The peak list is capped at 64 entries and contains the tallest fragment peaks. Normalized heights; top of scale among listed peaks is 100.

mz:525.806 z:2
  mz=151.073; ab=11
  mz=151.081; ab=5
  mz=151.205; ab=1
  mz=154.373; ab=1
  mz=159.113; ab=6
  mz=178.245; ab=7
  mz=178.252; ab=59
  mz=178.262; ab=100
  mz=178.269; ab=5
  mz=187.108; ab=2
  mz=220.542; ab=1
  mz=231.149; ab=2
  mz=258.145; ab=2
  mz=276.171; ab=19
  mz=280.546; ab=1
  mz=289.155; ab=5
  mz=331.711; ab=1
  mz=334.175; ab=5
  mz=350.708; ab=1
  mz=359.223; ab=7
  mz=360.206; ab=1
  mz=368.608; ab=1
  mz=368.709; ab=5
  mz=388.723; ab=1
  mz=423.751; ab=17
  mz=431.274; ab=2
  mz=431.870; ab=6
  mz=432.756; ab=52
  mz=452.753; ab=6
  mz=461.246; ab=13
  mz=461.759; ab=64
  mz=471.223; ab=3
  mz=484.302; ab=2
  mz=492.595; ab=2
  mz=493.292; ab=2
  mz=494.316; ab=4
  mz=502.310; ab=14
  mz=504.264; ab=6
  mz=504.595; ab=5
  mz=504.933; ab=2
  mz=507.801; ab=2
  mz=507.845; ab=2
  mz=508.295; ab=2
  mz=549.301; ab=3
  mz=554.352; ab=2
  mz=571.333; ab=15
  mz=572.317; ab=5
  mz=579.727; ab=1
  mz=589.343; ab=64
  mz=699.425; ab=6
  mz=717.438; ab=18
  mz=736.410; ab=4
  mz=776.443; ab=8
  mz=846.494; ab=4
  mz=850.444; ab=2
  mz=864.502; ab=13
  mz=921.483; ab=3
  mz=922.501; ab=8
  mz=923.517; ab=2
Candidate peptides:
1. SVFKSARQK | 0.99
PTMs: none
Elemental formula: C46H79N15O13
Theoretical neutral mass: 1049.5982 Da
Backbone bonds with an ion: 7 of 8
Protein: SWI/SNF-related matrix-associated actin-dependent regulator of chromatin subfamily A member 2 (SMARCA2, P51531)
Position in protein: 1497-1505
Order taken from the database: S1-V2
Marked peaks:
* 159.113 = a2
* 187.108 = b2
* 258.145 = y2-NH3
* 276.171 = internal FK
* 334.175 = b3
* 350.708 = y6-NH3^2
* 359.223 = y6^2
* 388.723 = b7^2
* 423.751 = y7-H2O^2
* 431.274 = y3
* 432.756 = y7^2
* 452.753 = b8^2
* 484.302 = y4-H2O
* 502.310 = y4
* 549.301 = b5
* 571.333 = y5-H2O
* 572.317 = y5-NH3
* 589.343 = y5
* 699.425 = y6-H2O
* 717.438 = y6
* 776.443 = b7
* 846.494 = y7-H2O
* 864.502 = y7

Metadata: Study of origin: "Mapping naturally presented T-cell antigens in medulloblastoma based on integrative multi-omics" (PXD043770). Derived from Homo sapiens. Sample details: material: brain tumor tissue; clinical group: medulloblastoma; extract: HLA class I immunoprecipitation (W6/32). The experiment did not involve protease digestion of the sample. The fragmentation method was CID, and the measurements were made on Orbitrap Fusion Lumos.